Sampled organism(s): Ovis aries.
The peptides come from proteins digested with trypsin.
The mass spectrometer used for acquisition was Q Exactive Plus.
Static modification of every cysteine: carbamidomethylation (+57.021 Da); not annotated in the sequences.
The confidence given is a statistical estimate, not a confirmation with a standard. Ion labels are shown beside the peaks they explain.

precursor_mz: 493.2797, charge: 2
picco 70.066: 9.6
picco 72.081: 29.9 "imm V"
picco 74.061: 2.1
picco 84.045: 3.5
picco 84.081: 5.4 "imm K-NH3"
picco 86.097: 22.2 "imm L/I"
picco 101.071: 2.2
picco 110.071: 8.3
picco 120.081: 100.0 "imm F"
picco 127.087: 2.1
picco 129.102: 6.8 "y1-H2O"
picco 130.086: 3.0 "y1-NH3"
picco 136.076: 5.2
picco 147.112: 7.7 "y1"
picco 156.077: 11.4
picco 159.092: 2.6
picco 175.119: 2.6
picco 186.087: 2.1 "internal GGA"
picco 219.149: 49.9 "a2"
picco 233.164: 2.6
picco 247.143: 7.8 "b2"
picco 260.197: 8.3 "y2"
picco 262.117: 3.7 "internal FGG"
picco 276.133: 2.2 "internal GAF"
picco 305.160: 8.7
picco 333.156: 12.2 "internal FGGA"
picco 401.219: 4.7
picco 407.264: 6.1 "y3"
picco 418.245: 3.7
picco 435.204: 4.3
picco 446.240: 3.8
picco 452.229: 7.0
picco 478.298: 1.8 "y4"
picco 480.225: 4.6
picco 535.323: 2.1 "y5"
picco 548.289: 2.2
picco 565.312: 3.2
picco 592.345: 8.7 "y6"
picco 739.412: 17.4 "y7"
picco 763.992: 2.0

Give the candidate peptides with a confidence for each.
FVFGGAFLK - 99%

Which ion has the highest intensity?
m/z 120.081 is assigned as imm F, that is, the immonium ion of phenylalanine.